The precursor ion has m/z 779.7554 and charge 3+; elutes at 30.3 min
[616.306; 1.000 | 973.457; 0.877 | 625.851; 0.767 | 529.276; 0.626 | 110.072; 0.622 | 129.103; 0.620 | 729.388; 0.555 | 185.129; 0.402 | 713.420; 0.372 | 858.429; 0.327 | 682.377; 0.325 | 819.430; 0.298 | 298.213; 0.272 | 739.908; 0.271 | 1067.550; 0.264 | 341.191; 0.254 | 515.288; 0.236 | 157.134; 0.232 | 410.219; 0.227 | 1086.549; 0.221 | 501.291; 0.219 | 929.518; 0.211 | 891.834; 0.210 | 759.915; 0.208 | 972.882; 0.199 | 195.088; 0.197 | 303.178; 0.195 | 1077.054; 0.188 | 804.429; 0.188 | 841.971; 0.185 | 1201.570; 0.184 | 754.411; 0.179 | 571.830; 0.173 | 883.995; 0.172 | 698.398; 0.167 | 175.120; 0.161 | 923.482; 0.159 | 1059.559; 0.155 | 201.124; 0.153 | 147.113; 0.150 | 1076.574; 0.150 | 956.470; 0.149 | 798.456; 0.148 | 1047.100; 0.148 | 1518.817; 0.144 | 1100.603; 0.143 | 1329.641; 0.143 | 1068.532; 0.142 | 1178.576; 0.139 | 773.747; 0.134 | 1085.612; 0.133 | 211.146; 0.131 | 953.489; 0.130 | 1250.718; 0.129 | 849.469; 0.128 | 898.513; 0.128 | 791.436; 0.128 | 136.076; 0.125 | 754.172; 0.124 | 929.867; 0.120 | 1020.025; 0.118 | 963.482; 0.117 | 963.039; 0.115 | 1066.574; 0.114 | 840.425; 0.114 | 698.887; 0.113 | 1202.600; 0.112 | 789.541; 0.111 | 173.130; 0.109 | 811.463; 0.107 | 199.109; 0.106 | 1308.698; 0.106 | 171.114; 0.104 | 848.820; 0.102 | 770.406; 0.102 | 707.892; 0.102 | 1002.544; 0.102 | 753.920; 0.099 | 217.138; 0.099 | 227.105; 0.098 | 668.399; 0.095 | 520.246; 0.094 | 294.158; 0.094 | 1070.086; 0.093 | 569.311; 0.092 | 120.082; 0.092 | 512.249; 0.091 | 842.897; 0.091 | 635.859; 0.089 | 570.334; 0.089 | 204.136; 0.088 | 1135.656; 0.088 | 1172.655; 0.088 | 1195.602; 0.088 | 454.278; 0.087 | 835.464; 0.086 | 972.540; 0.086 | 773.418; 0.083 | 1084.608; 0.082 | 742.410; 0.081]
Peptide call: HGVIFQHPLIQGSPWWIHGK
P(correct): 99%
Mods: none
Elemental formula: C113H161N31O24
Intensity explained: 28%
Source protein: RNA 2'-O-methyl modification protein (NOP5/NOP56) (MMP0596, Q6LZM8)
Location: 306-325
Species: Methanococcus maripaludis
Order not shown by the fragments: I4-Q6, P8-L9, G12-S13, P14-W16
Ions assigned:
y1 147.113
y2 204.136
y3 341.191
y4 454.278
y7 923.482
y9 1067.550
y10 1195.602
y11 1308.698
y13 1518.817
y13^2 759.915
y19^2 1100.603
b2 195.088
b3 294.158
b6 682.377
b7 819.430
b7^2 410.219
b9^2 515.288
b10^2 571.830
b11^2 635.859
b13^2 707.892
y1-18 129.103
y10-17 1178.576
b13-18^2 698.887
a7 791.436
precursor-18^3 773.747
imm H 110.072
imm F 120.082
Likely co-fragmented peptide: IALLKLHSMGADIDELSPEQR (3+), giving y1 175.120, b2 185.129, b3 298.213, y2 303.178, y4 529.276, y5 616.306, y6 729.388, b7 789.541, y7 858.429, y8 973.457, y9 1086.549, y10 1201.570, y12 1329.641

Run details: The study's record names Nitratidesulfovibrio vulgaris str. Hildenborough and Methanococcus maripaludis S2. Sample details: treatment: monoculture; material: whole cells; medium: CCMA medium, anaerobic, 37 °C; time: stationary phase. The peptides result from digestion with trypsin. The peptide ions were fragmented by HCD; the mass spectrometer was Orbitrap Exploris 480.